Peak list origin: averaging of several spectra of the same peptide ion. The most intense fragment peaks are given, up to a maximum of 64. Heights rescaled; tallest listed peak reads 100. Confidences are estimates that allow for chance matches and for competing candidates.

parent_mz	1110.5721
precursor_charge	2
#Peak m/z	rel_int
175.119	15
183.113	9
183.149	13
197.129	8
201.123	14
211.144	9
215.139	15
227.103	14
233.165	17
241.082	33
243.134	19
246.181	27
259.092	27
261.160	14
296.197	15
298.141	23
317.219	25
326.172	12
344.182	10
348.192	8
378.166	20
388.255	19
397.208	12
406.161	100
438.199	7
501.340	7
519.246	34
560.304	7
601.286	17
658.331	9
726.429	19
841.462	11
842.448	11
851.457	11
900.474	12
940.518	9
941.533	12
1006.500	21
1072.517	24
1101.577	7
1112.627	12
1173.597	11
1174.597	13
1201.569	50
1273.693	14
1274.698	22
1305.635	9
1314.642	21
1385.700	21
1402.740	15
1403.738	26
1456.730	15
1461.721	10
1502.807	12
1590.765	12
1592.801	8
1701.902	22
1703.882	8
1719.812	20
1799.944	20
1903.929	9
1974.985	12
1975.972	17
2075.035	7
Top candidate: (+42.01)-SEFLPFSRPAMGVEELAAVK 99%
PTMs: acetylation on the N-terminus
Molecular formula: C101H158N24O30S
Theoretical neutral mass: 2219.1296 Da
Matched intensity: 50%
Bonds covered: 12 of 19
From protein: UDP-4-amino-4-deoxy-L-arabinose--oxoglutarate aminotransferase (arnB, P77690)
Protein positions: 8-27
Protein's organism: Escherichia coli
Residues whose order the peaks leave open: S1-E2, P5-R8, P9-A10, G12-V13, V19-K20
Fragment matches:
* 183.149 = internal LP-CO
* 211.144 = internal LP
* 215.139 = internal EL-CO
* 233.165 = internal FL-CO
* 241.082 = b2-H2O
* 243.134 = internal EL
* 246.181 = y2
* 259.092 = b2
* 261.160 = internal FL
* 317.219 = y3
* 378.166 = a3
* 388.255 = y4
* 406.161 = b3
* 501.340 = y5
* 519.246 = b4
* 841.462 = y8-NH3
* 842.448 = y16-H2O 2+
* 851.457 = y16 2+
* 1006.500 = b8
* 1101.577 = parent-H2O 2+
* 1174.597 = b10
* 1305.635 = b11
* 1461.721 = b13
* 1590.765 = b14
* 1701.902 = y16
* 1719.812 = b15
* 1903.929 = b17

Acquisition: The sample was taken from Escherichia coli. For these spectra the fragmentation method was HCD.